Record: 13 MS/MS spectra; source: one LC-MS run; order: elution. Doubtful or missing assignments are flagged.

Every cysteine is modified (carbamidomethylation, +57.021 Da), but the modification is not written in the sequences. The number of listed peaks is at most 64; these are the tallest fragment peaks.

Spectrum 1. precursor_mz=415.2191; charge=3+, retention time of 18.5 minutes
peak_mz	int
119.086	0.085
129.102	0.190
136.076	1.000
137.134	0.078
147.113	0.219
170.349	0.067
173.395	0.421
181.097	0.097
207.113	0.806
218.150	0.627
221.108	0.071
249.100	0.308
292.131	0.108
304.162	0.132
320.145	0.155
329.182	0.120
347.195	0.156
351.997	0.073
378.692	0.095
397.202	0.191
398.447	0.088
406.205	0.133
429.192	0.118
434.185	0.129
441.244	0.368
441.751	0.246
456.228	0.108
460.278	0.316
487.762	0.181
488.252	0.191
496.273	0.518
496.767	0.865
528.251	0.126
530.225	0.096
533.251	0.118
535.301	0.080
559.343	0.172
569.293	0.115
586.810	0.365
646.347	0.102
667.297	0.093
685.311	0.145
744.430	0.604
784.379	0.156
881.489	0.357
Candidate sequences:
1. AYQHGQVLEAK, probability 99%
Annotation:
m/z 129.102: y1-H2O
m/z 136.076: immonium Y
m/z 147.113: y1
m/z 207.113: a2
m/z 218.150: y2
m/z 292.131: internal YQ
m/z 329.182: y3-H2O
m/z 347.195: y3
m/z 429.192: internal YQH
m/z 441.244: y8^2
m/z 460.278: y4
m/z 496.273: y9-H2O^2
m/z 496.767: y9-NH3^2
m/z 559.343: y5
m/z 586.810: y10^2
m/z 667.297: b6-H2O
m/z 685.311: b6
m/z 744.430: y7
m/z 784.379: b7
m/z 881.489: y8

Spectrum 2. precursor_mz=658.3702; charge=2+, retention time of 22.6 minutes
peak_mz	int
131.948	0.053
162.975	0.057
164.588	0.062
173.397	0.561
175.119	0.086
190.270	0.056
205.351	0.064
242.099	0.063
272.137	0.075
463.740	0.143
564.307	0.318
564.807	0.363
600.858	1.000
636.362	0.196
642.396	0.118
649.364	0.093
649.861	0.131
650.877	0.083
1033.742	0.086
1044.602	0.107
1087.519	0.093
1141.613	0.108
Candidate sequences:
1. DRTTTVPTAVVR, probability 90%
Annotation:
m/z 175.119: y1
m/z 272.137: b2
m/z 463.740: b9-NH3^2
m/z 600.858: y11^2
m/z 642.396: y6
m/z 649.364: precursor-H2O^2
m/z 649.861: precursor-NH3^2
m/z 1044.602: y10
m/z 1141.613: b11

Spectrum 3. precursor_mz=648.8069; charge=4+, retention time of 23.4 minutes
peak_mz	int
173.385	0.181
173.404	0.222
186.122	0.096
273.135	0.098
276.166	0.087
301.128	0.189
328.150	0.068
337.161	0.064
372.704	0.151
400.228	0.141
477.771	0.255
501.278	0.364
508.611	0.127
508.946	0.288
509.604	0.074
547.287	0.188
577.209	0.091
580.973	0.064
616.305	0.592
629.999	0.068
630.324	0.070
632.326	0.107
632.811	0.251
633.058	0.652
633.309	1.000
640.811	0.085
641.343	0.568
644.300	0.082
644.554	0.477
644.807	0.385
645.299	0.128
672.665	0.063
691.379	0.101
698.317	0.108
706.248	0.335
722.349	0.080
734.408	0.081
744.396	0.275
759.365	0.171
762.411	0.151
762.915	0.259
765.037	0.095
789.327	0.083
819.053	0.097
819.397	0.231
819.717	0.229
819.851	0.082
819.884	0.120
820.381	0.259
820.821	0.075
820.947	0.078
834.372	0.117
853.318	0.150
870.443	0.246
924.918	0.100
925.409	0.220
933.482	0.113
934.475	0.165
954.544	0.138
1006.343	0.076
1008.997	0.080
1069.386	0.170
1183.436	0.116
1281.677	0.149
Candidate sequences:
1. HYEM(ox)EFTDGGKPTEPLKDTGPAR, probability 99%
Annotation:
m/z 186.122: internal GK
m/z 273.135: a2
m/z 301.128: b2
m/z 328.150: internal PTE
m/z 372.704: y7^2
m/z 400.228: y4
m/z 477.771: y9^2
m/z 501.278: y5
m/z 508.611: y15^3
m/z 577.209: b4
m/z 616.305: y6
m/z 641.343: y12^2
m/z 644.300: precursor-H2O^4
m/z 644.554: precursor-NH3^4
m/z 644.807: precursor-NH3^4 iso1
m/z 672.665: y19^3
m/z 706.248: b5
m/z 744.396: y7
m/z 762.411: y15^2
m/z 762.915: y15^2 iso1
m/z 819.053: y22^3
m/z 853.318: b6
m/z 870.443: y17^2
m/z 924.918: b16^2
m/z 954.544: y9
m/z 1069.386: b8
m/z 1183.436: b10
m/z 1281.677: y12

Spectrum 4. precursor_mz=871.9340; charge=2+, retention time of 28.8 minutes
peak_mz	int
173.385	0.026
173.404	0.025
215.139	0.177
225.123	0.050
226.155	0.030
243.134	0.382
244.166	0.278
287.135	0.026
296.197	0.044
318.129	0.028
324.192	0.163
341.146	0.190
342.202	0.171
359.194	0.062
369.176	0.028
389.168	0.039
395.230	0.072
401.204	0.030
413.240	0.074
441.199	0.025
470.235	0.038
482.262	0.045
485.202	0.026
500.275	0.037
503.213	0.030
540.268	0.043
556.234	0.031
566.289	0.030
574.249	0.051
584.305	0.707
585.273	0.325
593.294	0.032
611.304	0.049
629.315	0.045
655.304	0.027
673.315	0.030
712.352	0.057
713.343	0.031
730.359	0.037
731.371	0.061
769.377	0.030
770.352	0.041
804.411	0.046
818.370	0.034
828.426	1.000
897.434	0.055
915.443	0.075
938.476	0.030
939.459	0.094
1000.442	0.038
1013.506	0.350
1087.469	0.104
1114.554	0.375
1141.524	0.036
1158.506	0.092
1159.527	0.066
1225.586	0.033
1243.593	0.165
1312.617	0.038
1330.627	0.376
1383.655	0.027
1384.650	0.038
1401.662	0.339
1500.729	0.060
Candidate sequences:
1. ELVASETGQPFPQDPK, probability 99%
Annotation:
m/z 215.139: a2
m/z 225.123: b2-H2O
m/z 226.155: y2-H2O
m/z 243.134: b2
m/z 244.166: y2
m/z 287.135: internal TGQ
m/z 318.129: internal SET
m/z 324.192: b3-H2O
m/z 341.146: internal PQD
m/z 342.202: b3
m/z 359.194: y3
m/z 389.168: internal ASET
m/z 395.230: b4-H2O
m/z 413.240: b4
m/z 470.235: y8-NH3^2
m/z 482.262: b5-H2O
m/z 500.275: b5
m/z 566.289: y5-H2O
m/z 584.305: y5
m/z 611.304: b6-H2O
m/z 629.315: b6
m/z 712.352: b7-H2O
m/z 730.359: b7
m/z 731.371: y6
m/z 769.377: b8-H2O
m/z 828.426: y7
m/z 897.434: b9-H2O
m/z 915.443: b9
m/z 938.476: y8-H2O
m/z 939.459: y8-NH3
m/z 1013.506: y9
m/z 1114.554: y10
m/z 1225.586: y11-H2O
m/z 1243.593: y11
m/z 1312.617: y12-H2O
m/z 1330.627: y12
m/z 1383.655: y13-H2O
m/z 1384.650: y13-H2O iso1
m/z 1401.662: y13
m/z 1500.729: y14

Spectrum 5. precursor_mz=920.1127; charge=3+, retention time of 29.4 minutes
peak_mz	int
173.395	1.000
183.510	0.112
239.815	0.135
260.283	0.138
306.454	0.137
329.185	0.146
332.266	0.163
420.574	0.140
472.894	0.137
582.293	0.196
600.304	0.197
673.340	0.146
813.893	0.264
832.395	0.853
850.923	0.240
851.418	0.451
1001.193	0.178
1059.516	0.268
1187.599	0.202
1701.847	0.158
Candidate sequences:
1. SVAAEAAASATQPSVTEQNISADAQANR, probability 60%
Annotation:
m/z 329.185: b4
m/z 582.293: b7-H2O
m/z 600.304: b7
m/z 832.395: y8
m/z 850.923: y16^2
m/z 851.418: y16^2 iso1
m/z 1059.516: y10
m/z 1187.599: y11

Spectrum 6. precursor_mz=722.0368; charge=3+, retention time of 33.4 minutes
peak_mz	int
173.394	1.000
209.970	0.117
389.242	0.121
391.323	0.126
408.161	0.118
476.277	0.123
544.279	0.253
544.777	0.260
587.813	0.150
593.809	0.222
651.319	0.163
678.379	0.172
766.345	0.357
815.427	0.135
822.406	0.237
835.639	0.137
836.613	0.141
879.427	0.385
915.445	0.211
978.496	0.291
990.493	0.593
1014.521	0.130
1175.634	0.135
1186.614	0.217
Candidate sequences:
1. ELIHEEAPAPVVLDEVM(ox)TR, probability 90%
Annotation:
m/z 544.279: b10^2
m/z 544.777: b10^2 iso1
m/z 587.813: y10^2
m/z 593.809: b11^2
m/z 651.319: y5
m/z 766.345: y6
m/z 815.427: y7-CH4SO
m/z 822.406: b7
m/z 879.427: y7
m/z 978.496: y8
m/z 990.493: b9
m/z 1186.614: b11

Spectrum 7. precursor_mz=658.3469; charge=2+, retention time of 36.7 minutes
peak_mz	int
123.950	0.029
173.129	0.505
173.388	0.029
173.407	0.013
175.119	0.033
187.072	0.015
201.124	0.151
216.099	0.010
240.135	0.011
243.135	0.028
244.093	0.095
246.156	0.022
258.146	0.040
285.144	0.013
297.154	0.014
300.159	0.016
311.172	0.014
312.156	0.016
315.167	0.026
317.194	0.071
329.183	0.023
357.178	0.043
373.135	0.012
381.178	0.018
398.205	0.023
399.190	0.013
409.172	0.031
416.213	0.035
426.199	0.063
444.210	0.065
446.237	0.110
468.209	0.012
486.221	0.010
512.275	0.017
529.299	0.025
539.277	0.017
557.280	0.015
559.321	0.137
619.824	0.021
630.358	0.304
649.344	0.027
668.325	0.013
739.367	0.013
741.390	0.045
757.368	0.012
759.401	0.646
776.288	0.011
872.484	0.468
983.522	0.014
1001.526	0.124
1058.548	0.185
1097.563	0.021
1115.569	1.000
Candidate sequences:
1. SLGGEIEALEAAR, probability 99%
Annotation:
m/z 173.129: a2
m/z 175.119: y1
m/z 187.072: internal GE
m/z 201.124: b2
m/z 240.135: b3-H2O
m/z 243.135: internal EI
m/z 244.093: internal GGE
m/z 246.156: y2
m/z 258.146: b3
m/z 297.154: b4-H2O
m/z 315.167: b4
m/z 317.194: y3
m/z 357.178: internal LGGE
m/z 416.213: a5
m/z 426.199: b5-H2O
m/z 444.210: b5
m/z 446.237: y4
m/z 559.321: y5
m/z 630.358: y6
m/z 649.344: precursor-H2O^2
m/z 668.325: b7-H2O
m/z 739.367: b8-H2O
m/z 741.390: y7-H2O
m/z 757.368: b8
m/z 759.401: y7
m/z 872.484: y8
m/z 983.522: y9-H2O
m/z 1001.526: y9
m/z 1058.548: y10
m/z 1097.563: y11-H2O
m/z 1115.569: y11

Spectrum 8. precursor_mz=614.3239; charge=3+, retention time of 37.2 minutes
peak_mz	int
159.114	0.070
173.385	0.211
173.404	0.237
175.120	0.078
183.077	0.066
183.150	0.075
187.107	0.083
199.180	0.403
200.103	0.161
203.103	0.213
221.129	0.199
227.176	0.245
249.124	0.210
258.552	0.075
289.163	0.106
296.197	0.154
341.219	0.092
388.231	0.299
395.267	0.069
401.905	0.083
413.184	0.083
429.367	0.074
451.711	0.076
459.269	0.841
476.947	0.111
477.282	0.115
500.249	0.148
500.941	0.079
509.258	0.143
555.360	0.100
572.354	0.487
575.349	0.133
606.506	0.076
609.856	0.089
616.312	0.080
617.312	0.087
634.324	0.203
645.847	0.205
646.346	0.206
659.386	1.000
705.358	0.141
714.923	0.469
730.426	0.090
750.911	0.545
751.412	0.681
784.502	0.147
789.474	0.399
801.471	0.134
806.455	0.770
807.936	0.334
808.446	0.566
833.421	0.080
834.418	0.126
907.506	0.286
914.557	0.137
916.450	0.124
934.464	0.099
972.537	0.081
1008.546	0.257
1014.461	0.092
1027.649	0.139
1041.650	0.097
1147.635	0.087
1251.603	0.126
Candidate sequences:
1. FTSQGLAQTTFSIAVNR, probability 99%
Annotation:
m/z 175.120: y1
m/z 221.129: a2
m/z 249.124: b2
m/z 289.163: y2
m/z 388.231: y3
m/z 459.269: y4
m/z 572.354: y5
m/z 616.312: b6-H2O
m/z 634.324: b6
m/z 659.386: y6
m/z 705.358: b7
m/z 806.455: y7
m/z 833.421: b8
m/z 907.506: y8
m/z 916.450: b9-H2O
m/z 934.464: b9
m/z 1008.546: y9
m/z 1251.603: b12-H2O

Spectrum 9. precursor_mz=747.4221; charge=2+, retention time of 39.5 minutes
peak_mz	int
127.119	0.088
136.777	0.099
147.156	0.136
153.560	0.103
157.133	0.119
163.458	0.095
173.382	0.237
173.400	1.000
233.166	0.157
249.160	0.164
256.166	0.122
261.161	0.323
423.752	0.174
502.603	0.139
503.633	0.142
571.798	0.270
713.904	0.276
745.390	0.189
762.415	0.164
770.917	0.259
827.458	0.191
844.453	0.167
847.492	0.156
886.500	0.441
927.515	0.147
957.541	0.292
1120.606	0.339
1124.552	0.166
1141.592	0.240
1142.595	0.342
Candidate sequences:
1. FLLYAGAIAEAGAVK, probability 90%
Annotation:
m/z 233.166: a2
m/z 256.166: internal AIA
m/z 261.161: b2
m/z 886.500: y10
m/z 957.541: y11
m/z 1120.606: b11

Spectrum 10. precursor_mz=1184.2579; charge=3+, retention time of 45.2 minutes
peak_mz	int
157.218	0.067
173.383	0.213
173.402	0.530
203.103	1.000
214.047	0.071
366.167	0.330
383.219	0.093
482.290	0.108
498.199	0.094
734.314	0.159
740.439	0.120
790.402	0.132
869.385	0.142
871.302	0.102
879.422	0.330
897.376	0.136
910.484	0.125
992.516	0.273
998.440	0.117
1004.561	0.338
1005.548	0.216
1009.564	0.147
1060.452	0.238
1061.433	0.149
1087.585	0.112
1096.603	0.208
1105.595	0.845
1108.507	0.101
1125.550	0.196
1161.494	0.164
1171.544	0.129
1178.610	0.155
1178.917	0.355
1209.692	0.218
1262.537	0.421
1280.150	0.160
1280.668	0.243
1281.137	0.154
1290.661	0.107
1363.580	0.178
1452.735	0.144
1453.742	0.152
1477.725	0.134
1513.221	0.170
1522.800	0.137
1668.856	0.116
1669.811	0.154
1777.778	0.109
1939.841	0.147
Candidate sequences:
1. LVNLSAAEGHPASVMDMSFANQALSVEWLVAHR, probability 90%
Annotation:
m/z 383.219: y3
m/z 482.290: y4
m/z 910.484: y7
m/z 992.516: b10
m/z 1009.564: y8
m/z 1096.603: y9
m/z 1171.544: b23^2
m/z 1209.692: y10
m/z 1280.150: y23^2
m/z 1477.725: b15
m/z 1522.800: y13
m/z 1669.811: y31^2

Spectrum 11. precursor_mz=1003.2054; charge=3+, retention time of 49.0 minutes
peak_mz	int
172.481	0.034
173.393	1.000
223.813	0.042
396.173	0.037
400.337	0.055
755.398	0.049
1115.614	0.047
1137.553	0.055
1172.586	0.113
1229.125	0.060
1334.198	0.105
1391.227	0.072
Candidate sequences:
1. LLNPLLAEGQVHGGISQGIAQALFEEFR, probability 60%
Annotation:
m/z 1172.586: y22^2
m/z 1229.125: y23^2
m/z 1334.198: y25^2
m/z 1391.227: y26^2

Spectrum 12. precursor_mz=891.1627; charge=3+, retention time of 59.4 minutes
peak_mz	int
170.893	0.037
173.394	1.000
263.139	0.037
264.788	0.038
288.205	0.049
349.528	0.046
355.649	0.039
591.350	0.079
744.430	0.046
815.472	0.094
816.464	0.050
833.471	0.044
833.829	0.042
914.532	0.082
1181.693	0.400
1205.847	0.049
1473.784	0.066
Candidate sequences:
1. VYLFGPGVALGESSIPAVVAVLEDLR, probability 90%
Annotation:
m/z 263.139: b2
m/z 288.205: y2
m/z 591.350: y11^2
m/z 744.430: y6
m/z 815.472: y7
m/z 833.471: b8
m/z 914.532: y8
m/z 1181.693: y11

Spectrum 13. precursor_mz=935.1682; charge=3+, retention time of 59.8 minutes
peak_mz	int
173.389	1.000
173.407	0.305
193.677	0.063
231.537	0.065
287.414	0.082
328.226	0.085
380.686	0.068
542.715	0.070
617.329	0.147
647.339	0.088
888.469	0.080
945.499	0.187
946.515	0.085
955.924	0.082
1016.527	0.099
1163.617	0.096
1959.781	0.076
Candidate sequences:
1. GEIFGLPSVVISIEQAFAGGAIGEVSGAK, probability 60%
Annotation:
m/z 617.329: b6
m/z 647.339: y7
m/z 888.469: y10
m/z 945.499: y11
m/z 1016.527: y12
m/z 1163.617: y13

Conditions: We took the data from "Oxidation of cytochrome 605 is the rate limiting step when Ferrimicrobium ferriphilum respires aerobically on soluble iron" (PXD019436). Origin (species): Ferrimicrobium acidiphilum DSM 19497. Sample details: run type: fraction series; strain: DSM 19497; material: cells; fraction: basic reverse phase fraction 05. Protein cleavage by trypsin. Run on Orbitrap Fusion, fragmented with HCD.